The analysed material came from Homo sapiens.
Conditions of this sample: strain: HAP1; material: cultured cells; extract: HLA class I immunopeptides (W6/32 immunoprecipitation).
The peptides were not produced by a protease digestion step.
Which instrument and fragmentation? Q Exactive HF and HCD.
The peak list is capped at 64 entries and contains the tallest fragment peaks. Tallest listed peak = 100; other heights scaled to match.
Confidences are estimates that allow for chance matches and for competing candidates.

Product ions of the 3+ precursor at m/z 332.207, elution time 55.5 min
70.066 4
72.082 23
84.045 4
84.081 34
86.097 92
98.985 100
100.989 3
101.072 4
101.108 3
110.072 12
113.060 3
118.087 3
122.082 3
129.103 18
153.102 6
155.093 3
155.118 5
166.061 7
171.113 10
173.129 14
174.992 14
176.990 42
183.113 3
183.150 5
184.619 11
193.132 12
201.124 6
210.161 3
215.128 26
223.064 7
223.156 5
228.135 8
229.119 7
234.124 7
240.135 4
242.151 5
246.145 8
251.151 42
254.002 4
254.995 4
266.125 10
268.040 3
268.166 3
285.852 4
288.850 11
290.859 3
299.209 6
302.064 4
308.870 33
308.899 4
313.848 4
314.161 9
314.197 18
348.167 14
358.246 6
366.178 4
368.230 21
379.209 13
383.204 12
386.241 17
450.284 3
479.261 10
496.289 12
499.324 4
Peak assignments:
| m/z | ion |
|---|---|
| 72.082 | imm. V |
| 84.045 | imm. Q-NH3 |
| 84.081 | imm. K-NH3 |
| 86.097 | imm. L/I |
| 101.072 | imm. Q |
| 101.108 | a1 |
| 110.072 | imm. H |
| 118.087 | y1 |
| 184.619 | b4-H2O++ |
| 210.161 | b2-H2O |
| 228.135 | y2-H2O |
| 229.119 | y2-NH3 |
| 240.135 | y4-NH3++ |
| 246.145 | y2 |
| 299.209 | b3 |
| 358.246 | a4 |
| 366.178 | y3-NH3 |
| 368.230 | b4-H2O |
| 379.209 | int. LHQ |
| 383.204 | y3 |
| 386.241 | b4 |
| 479.261 | y4-NH3 |
| 496.289 | y4 |
| 499.324 | b5 |
Leading candidate: KVASLLHQV (99%)
Formula: C45H79N13O12
Intensity explained: 40%
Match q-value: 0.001
Protein: TNFAIP3-interacting protein 2 (TNIP2, Q8NFZ5)
Organism: Homo sapiens
Order not shown by the fragments: K1-A3